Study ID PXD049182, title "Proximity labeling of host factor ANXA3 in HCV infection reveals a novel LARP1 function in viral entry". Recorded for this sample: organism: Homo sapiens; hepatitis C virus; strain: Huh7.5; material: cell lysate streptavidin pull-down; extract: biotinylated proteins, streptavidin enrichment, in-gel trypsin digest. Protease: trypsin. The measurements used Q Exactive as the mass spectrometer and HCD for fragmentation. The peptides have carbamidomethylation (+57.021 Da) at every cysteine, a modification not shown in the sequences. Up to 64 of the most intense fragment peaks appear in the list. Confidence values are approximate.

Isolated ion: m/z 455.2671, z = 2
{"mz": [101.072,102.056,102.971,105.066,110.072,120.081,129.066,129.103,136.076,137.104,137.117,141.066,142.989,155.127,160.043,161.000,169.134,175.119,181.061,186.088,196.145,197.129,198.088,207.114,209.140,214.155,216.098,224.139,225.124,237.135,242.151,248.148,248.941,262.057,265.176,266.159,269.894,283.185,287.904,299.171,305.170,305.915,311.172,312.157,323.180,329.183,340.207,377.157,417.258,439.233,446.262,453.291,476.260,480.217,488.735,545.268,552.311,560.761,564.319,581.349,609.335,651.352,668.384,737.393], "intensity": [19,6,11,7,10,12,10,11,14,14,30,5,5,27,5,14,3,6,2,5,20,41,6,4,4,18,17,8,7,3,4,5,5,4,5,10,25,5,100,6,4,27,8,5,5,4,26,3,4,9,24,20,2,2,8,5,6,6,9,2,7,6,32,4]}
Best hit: QLSQLGQK(+8)
ID confidence: secure, 99%
Precursor mass error: +2.8 ppm | Intensity explained: 41% | Bond coverage: 6 of 7 | Protein match: Sec1 family domain-containing protein 1 (SCFD1, Q8WVM8) | Measured neutral mass: 908.520 Da
Ion assignments: y6 (668.384) | y1-18 (137.117) | y1 (155.127) | y3 (340.207) | parent-18^2 (446.262) | y4 (453.291) | a1 (101.072) | a2 (214.155) | y2-17 (266.159) | b4-18 (439.233) | y5-17 (564.319) | b3-18 (311.172) | b2-18 (224.139) | b2-17 (225.124) | b6-18 (609.335) | y6-17 (651.352) | int(QLG) (299.171) | b5-18 (552.311) | y3-17 (323.180) | y2 (283.185) | y2-18 (265.176) | b3-17 (312.157) | b3 (329.183) | b2 (242.151) | b7-18 (737.393) | y5 (581.349)